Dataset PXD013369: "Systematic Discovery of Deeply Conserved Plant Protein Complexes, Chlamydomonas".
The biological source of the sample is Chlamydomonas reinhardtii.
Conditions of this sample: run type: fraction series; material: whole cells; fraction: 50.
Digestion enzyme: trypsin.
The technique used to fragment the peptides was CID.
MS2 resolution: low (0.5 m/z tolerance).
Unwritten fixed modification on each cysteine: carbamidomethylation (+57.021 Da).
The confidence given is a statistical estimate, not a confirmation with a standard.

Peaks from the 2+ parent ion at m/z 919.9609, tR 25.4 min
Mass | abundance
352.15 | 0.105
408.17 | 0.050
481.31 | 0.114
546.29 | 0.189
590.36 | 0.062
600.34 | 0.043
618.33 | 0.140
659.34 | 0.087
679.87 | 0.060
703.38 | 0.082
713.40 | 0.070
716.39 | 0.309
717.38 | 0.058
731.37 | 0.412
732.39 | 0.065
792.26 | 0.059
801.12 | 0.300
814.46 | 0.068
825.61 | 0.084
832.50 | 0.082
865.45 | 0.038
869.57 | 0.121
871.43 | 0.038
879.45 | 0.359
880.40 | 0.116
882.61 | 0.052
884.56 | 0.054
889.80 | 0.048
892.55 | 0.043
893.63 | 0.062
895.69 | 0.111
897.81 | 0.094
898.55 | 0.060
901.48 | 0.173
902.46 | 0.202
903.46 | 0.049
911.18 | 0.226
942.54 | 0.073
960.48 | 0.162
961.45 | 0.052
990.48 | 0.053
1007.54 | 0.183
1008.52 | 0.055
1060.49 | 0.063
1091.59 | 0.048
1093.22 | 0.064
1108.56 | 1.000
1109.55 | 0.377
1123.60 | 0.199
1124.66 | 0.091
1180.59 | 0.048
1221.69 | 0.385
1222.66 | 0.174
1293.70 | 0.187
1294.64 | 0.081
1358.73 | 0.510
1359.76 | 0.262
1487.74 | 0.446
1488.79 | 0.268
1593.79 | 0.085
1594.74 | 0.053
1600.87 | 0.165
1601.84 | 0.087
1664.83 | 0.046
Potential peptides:
* THIEHITQYGIGNEAR, near certain
Modified residues: none
Calculated monoisotopic mass: 1837.9071 Da
Share of listed intensity explained: 86%
Bond coverage: 13 of 15
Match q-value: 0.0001
Precursor neutral mass: 1837.907 Da
Marked peaks: y10 = 1108.56; y12 = 1358.73; y13 = 1487.74; b6 = 731.37; y11 = 1221.69; y10 iso1 = 1109.55; y8 = 879.45; y7 = 716.39; y14(2+) = 801.12; y13 iso1 = 1488.79; y12 iso1 = 1359.76; p-H2O(2+) = 911.18; b9 = 1123.60; y5 = 546.29; b11 = 1293.70; y9 = 1007.54; y11 iso1 = 1222.66; y14 = 1600.87; b8 = 960.48; b5 = 618.33; y15(2+) = 869.57; y8 iso1 = 880.40; b4 = 481.31; b3 = 352.15; b9 iso1 = 1124.66; y14 iso1 = 1601.84; y6 = 659.34; b14 = 1593.79; a6 = 703.38; b7 = 832.50; b11 iso1 = 1294.64; b8-H2O = 942.54; b6-H2O = 713.40; b7-H2O = 814.46; b6 iso1 = 732.39; a5 = 590.36; y12(2+) = 679.87; y7 iso1 = 717.38; y9 iso1 = 1008.52; b14 iso1 = 1594.74; y9-NH3 = 990.48; b8 iso1 = 961.45; b10 = 1180.59; y10-NH3 = 1091.59; b15 = 1664.83; b5-H2O = 600.34